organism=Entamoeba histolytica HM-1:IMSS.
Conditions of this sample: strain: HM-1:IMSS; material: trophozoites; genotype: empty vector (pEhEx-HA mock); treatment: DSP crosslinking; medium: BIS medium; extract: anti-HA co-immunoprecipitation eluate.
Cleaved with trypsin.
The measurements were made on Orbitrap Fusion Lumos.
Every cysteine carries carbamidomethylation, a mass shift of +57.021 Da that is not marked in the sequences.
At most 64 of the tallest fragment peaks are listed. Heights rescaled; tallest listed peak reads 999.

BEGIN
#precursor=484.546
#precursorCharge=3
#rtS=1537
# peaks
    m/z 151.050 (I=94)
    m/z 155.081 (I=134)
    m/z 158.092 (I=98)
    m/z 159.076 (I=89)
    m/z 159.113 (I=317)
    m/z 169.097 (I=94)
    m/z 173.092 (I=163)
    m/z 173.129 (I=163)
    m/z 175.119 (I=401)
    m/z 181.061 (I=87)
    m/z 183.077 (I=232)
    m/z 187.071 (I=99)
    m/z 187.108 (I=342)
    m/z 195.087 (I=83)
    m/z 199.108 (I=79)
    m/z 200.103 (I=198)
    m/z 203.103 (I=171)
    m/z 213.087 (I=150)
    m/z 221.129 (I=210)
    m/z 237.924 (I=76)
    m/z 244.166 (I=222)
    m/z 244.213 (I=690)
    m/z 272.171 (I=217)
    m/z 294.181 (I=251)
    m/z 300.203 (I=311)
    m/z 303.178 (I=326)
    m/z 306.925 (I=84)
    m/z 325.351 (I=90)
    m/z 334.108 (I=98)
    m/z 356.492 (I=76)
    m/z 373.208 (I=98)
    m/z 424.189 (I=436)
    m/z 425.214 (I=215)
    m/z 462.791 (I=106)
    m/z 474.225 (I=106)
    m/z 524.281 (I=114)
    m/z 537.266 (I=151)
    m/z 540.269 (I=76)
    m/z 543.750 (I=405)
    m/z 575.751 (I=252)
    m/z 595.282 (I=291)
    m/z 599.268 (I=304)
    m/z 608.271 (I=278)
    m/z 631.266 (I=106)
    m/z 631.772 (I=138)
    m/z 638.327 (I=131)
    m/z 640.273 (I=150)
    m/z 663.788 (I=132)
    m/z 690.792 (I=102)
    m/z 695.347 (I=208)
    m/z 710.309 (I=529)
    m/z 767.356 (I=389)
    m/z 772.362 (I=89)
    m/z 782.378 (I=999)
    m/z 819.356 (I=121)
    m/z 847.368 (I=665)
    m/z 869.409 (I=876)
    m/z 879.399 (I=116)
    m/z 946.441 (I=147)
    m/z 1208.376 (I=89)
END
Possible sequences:
- ATEGM[Oxidation]VHDYEQR - almost certain
Modified residues: oxidation on M5 | Elemental formula: C59H90N18O23S | Intensity explained: 35% | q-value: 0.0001 | Taxon: Entamoeba histolytica | Neutral mass: 1450.616 Da | Residues whose order the peaks leave open: G4-M5, Y9-E10
Peak annotations: 155.08: b2-H2O, 158.09: y1-NH3, 173.09: b2, 175.12: y1, 303.18: y2, 334.11: EGM[Oxidation] internal, 424.19: y6²⁺, 543.75: y9-CH4SO²⁺, 575.75: y9²⁺, 595.28: y4, 608.27: y10-CH4SO²⁺, 631.27: y10-H2O²⁺, 631.77: y10-H2O²⁺+i, 640.27: y10²⁺, 690.79: y11²⁺, 710.31: y5, 847.37: y6, 946.44: y7